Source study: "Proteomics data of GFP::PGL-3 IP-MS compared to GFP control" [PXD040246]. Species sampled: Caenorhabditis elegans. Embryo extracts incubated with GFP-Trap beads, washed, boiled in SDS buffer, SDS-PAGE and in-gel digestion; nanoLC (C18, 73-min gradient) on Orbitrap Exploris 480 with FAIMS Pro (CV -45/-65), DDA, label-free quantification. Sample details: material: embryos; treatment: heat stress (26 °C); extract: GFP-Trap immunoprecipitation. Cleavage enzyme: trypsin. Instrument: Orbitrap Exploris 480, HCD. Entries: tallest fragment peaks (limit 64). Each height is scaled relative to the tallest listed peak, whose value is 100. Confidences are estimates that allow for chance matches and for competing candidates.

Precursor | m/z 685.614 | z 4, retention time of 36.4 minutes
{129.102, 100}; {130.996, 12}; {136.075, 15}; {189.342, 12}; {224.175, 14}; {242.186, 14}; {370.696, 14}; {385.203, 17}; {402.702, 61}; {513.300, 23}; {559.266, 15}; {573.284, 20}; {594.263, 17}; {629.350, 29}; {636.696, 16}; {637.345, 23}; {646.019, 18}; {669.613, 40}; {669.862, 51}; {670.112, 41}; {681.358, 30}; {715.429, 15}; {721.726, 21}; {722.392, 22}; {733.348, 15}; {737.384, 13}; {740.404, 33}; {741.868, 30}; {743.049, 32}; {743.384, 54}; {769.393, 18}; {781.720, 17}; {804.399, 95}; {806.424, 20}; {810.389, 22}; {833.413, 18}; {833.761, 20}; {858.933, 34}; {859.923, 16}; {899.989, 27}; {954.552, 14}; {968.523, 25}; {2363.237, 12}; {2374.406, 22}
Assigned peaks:
m/z 594.26: y6
m/z 804.40: y8 +PI
m/z 402.70: y8 2+
m/z 741.87: y16 2+
m/z 810.39: y17 2+ +H
m/z 858.93: y18 2+ +P
m/z 743.05: y23 3+
m/z 833.41: y26 3+ +GVD
m/z 242.19: b2 +KL
m/z 513.30: b5 +GVD
m/z 629.35: b12 2+
m/z 899.99: b19 2+
m/z 968.52: b20 2+ +H
m/z 646.02: b20 3+
m/z 740.40: y8-CH4SO
m/z 733.35: y16-NH3 2+
m/z 224.18: b2-H2O
m/z 806.42: b17-NH3 2+
m/z 669.61: p-CH4SO 4+
m/z 681.36: p-NH3 4+
m/z 385.20: int LGVD
m/z 669.86: p-CH4SO 4+ M+1
m/z 670.11: p-CH4SO 4+ M+2
m/z 743.38: y23 3+ M+1
Best hit: KLGVDPSLVNPHGGAVSIGHPIGM(ox)SGAR (prob. 90%)
PTMs: oxidation on M24 | Elemental formula: C118H195N37O36S | Share of listed intensity explained: 65% | Taxon: Caenorhabditis elegans | Measured neutral mass: 2738.427 Da | Residues the ladder does not order: K1-L2, G3-D5, P6-N10, G13-G19, P21-I22, G23-R28